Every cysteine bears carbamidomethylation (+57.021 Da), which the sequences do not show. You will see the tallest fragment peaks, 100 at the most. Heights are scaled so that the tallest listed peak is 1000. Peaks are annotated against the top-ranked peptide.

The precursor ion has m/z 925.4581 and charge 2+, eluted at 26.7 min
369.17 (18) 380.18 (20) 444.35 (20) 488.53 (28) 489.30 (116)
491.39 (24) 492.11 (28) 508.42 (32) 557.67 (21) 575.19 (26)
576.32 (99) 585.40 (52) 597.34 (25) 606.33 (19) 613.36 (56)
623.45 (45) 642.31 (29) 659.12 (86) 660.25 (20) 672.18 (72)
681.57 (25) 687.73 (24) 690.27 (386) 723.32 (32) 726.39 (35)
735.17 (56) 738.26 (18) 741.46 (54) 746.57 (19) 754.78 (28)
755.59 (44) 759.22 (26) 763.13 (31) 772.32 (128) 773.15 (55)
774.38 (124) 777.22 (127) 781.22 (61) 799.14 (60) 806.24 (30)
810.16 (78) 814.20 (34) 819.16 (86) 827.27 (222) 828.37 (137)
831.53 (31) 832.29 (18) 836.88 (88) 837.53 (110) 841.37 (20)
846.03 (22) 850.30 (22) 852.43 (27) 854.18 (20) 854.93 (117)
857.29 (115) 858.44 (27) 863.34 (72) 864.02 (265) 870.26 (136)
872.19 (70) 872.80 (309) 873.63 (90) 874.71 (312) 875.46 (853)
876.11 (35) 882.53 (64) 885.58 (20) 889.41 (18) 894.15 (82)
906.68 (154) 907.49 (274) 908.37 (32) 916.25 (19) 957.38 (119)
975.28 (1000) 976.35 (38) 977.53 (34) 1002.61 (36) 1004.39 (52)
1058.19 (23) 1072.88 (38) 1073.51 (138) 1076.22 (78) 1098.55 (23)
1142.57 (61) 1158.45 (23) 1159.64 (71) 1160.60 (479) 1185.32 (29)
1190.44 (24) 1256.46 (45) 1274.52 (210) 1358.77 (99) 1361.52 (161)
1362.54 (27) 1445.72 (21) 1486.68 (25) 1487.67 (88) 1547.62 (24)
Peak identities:
b5 489.30
y5 492.11
y6-H2O 575.19
b6 576.32
y7 690.27
y8-H2O 759.22
b8 774.38
y8 777.22
b17²⁺ 837.53
b18²⁺ 872.80
b9 875.46
y10-H2O 957.38
y10 975.28
y10 13C 976.35
b11 1073.51
b12-H2O 1142.57
b12 1160.60
y13-H2O 1256.46
y13 1274.52
b14 1358.77
y14 1361.52
y14 13C 1362.54
b15 1487.67
y16 1547.62
Potential peptides:
#1 K(+6)PASVSPTTPTSPTEGEAS 0.99
Molecular formula: C71[13C]6H126N20O32; Mass error: -1.7 ppm; Explained intensity: 51%; Cleavages seen: 11 of 18; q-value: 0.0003; Protein match: Cytoplasmic dynein 1 light intermediate chain 1 (Dync1li1, Q8R1Q8); Residues: 505-523; Order not shown by the fragments: K1-A3, S4-V5, P7-T8, P10-T11, P13-T14, G16-E17

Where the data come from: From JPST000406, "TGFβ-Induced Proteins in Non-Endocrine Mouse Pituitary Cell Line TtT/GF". Sample: Mus musculus. The study asks which proteins are induced by TGFβ in the mouse pituitary cell line TtT/GF, which has folliculostellate and pericyte-like properties. SILAC was used: vehicle-treated cells in light medium were mixed with heavy-labelled cells treated with TGFβ or with the TGFβ receptor I inhibitor SB431542, in three experiments, with fractionated samples measured twice. Digestion: trypsin. Spectra from LTQ Orbitrap. Fragment m/z values are accurate only to about 0.5.